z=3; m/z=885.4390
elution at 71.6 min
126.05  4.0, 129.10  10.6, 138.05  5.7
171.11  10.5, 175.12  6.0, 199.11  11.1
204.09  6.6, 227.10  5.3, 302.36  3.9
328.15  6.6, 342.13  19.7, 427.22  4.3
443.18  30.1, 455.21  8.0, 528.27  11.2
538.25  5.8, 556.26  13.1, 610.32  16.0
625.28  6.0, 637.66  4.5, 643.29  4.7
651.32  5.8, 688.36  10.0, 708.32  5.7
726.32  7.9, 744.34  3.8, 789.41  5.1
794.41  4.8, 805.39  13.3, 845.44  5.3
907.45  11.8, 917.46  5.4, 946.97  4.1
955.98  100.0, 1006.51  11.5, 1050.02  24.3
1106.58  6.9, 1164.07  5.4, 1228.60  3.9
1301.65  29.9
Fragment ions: y17(2+) 955.98, b4 443.18, y11 1301.65, y19(2+) 1050.02, internal-PED 342.13, internal-PPEGTK 610.32, b5 556.26, y16(2+) 907.45, y18(2+) 1006.51, a5 528.27, b2 199.11, a2 171.11, y6 688.36, internal-PEDI 455.21, b7-H2O 726.32, y20(2+) 1106.58, b3 328.15, b6-H2O 625.28, y1 175.12, y11(2+) 651.32, b5-H2O 538.25, y21(2+) 1164.07, y8 917.46, internal-PE 227.10, y7 789.41, y14(2+) 794.41, b6 643.29, y17-H2O(2+) 946.97, y22(2+) 1228.60, b7 744.34
Proposed peptide: TPEDISTPPEGTKPC(+71.04)LQTPVTSER
P(correct): 70%
Neutral mass: 2653.295 Da

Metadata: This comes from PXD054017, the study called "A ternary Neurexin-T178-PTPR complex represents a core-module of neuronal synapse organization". Organisms in this study: Mus musculus and Rattus norvegicus. Sample details: material: brain membrane fraction; treatment: none (input membranes); method: Q Exactive HF-X, HCD top25. Proteolysis: trypsin. Fragmentation was done with HCD.